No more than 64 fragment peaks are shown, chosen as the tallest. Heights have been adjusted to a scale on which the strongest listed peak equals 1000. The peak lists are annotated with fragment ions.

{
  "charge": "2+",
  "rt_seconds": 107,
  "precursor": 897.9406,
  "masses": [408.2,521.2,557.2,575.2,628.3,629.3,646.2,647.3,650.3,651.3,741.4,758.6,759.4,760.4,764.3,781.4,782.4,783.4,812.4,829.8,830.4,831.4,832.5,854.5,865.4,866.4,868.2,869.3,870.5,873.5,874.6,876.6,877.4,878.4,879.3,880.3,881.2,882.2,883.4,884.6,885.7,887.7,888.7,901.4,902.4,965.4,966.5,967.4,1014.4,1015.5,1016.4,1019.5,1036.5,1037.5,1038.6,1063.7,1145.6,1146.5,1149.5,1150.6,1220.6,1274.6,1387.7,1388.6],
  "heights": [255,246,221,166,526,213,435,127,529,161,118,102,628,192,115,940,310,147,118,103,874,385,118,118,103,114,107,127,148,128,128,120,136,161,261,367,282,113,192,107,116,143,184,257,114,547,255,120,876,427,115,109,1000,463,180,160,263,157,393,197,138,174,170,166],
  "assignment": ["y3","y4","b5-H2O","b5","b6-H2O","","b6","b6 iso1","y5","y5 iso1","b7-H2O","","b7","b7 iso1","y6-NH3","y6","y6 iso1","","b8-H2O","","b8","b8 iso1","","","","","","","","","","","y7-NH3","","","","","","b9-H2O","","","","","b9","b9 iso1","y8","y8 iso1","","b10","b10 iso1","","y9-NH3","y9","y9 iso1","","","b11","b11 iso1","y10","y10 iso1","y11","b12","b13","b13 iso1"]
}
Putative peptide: [Gln->pyro-Glu]-QTFNTAIAAIMELM[Oxidation]NK (0.99)
Modified residues: cyclisation to pyroglutamate on the N-terminus and oxidation on M14 | Calculated mass: 1793.8692 Da | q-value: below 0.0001 | Precursor neutral mass: 1793.867 Da | Order taken from the database: Q1-T5, M14-K16

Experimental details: Cleavage enzyme: trypsin. Instrument | LTQ Orbitrap Velos. Expect fragment mass errors of up to 0.5 m/z.